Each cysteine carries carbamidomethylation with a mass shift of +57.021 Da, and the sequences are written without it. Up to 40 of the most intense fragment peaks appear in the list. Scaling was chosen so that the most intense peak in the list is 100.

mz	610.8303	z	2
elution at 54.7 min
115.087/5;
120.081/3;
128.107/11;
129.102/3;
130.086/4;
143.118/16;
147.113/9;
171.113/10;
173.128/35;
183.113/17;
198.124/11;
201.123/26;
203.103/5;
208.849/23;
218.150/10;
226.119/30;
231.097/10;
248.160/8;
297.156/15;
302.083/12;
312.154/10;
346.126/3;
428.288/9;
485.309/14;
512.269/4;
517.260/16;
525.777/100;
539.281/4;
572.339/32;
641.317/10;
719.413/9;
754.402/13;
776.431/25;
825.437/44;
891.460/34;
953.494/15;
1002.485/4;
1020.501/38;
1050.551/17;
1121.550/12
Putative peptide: VAPQALETYTK [99%]
Molecular formula: C55H89N13O18
Calculated monoisotopic mass: 1219.6449 Da
Matched intensity: 52%
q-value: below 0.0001
Protein: Aminotransferase V (BSQ49_04635, A0A3Q8CXD4)
Position in protein: 12-22
Order taken from the database: V1-A2, T8-Y9
Peak assignments:
- 147.113: y1
- 248.160: y2
- 512.269: y4
- 641.317: y5
- 754.402: y6
- 825.437: y7
- 953.494: y8
- 1050.551: y9
- 525.777: y9(2+)
- 171.113: b2
- 129.102: y1-H2O
- 130.086: y1-NH3
- 312.154: y5-H2O(2+)
- 517.260: y9-NH3(2+)
- 143.118: a2
- 198.124: internal-PQ-CO
- 203.103: internal-ET-CO
- 226.119: internal-PQ
- 231.097: internal-ET
- 297.156: internal-APQ
- 539.281: internal-PQALE
Another precursor seems to contribute: VTEDGFSGPIAK (2+, m/z 610.81): b2 201.123, y2 218.150, y4 428.288, y5 485.309, y6 572.339, y7 719.413, y8 776.431, y9 891.460, y10 1020.501, y11 1121.550

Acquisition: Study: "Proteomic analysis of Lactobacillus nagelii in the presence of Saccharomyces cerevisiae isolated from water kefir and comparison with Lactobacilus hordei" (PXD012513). Sample conditions: organism: Liquorilactobacillus hordei; strain: TMW 1.1822; material: whole culture cells; treatment: none (single culture); time: 10 hour; medium: water kefir medium. Proteins were subjected to digestion with trypsin. Instrument: Q Exactive HF, HCD.